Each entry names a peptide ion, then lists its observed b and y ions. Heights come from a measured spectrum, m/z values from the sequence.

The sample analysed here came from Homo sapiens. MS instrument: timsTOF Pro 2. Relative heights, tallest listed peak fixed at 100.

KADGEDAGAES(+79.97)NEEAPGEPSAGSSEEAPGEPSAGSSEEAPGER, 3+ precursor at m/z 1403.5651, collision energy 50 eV
175.119 = 56 [y1]; 315.166 = 86 [b3]; 372.188 = 55 [b4]; 458.236 = 57 [y4]; 501.230 = 28 [b5]; 529.273 = 59 [y5]; 588.760 = 53 [y12++]; 616.257 = 81 [b6]; 637.286 = 52 [y13++]; 658.315 = 37 [y6]
677.743 = 55 [b13++]; 687.294 = 30 [b7]; 701.808 = 47 [y14++]; 744.316 = 20 [b8]; 778.845 = 100 [y16++]; 787.358 = 35 [y7]; 814.363 = 54 [y17++]; 815.353 = 27 [b9]; 874.390 = 31 [y8]; 944.396 = 14 [b10]
961.422 = 13 [y9]; 967.868 = 48 [b19++]; 1011.384 = 28 [b20++]; 1018.444 = 28 [y10]; 1089.481 = 19 [y11]; 1094.467 = 28 [y23++]; 1111.394 = 52 [b11]; 1176.513 = 21 [y12]; 1186.510 = 39 [y25++]; 1225.437 = 40 [b12]
1273.566 = 66 [y13]; 1328.068 = 48 [y28++]; 1354.479 = 29 [b13]; 1363.587 = 39 [y29++]; 1402.608 = 36 [y14]; 1459.630 = 7 [y15]; 1483.522 = 25 [b14]; 1554.559 = 36 [b15]; 1556.682 = 48 [y16]; 1624.637 = 23 [b34++]
1627.719 = 62 [y17]; 1708.633 = 22 [b17]; 1756.762 = 22 [y18]; 1837.676 = 33 [b18]; 1840.711 = 6 [b38++]; 1876.230 = 19 [b39++]; 1885.805 = 30 [y19]; 1972.837 = 36 [y20]

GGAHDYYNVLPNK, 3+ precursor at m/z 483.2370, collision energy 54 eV
186.087 = 36 [b3]; 261.156 = 28 [y2]; 323.146 = 22 [b4]; 358.208 = 72 [y3]; 438.173 = 100 [b5]; 471.293 = 25 [y4]; 601.237 = 59 [b6]; 764.300 = 9 [b7]; 878.343 = 23 [b8]; 977.411 = 21 [b9]

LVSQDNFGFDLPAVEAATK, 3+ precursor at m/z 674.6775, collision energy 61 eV
248.160 = 50 [y2]; 300.192 = 59 [b3]; 390.235 = 96 [y4]; 428.250 = 100 [b4]; 519.277 = 80 [y5]; 543.277 = 64 [b5]; 618.346 = 36 [y6]; 657.320 = 56 [b6]; 689.383 = 38 [y7]; 786.436 = 56 [y8]
804.389 = 41 [b7]; 861.410 = 47 [b8]; 899.520 = 52 [y9]; 1014.547 = 32 [y10]